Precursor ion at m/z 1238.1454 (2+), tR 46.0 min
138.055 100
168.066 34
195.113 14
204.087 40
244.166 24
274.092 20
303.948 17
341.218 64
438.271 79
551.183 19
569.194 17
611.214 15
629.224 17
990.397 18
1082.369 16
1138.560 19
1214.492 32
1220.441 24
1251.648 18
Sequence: IASLTQNC(+57.02)HIIPAEDFVQPPPK
P(correct): 60%
Alternatives: none of these (40%)
Measured neutral mass: 2474.276 Da
Fragment assignments: 244.17 is y2, 341.22 is y3, 438.27 is y4, 1138.56 is b10, 1251.65 is b11

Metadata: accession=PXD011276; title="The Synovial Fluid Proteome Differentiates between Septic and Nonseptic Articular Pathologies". Material from Equus caballus was analysed. Sample conditions: material: synovial fluid; health: osteochondrosis; extract: ProteoMiner low-abundance protein enrichment, on-bead tryptic digest. The peptides result from digestion with trypsin. Spectra were acquired on Q Exactive.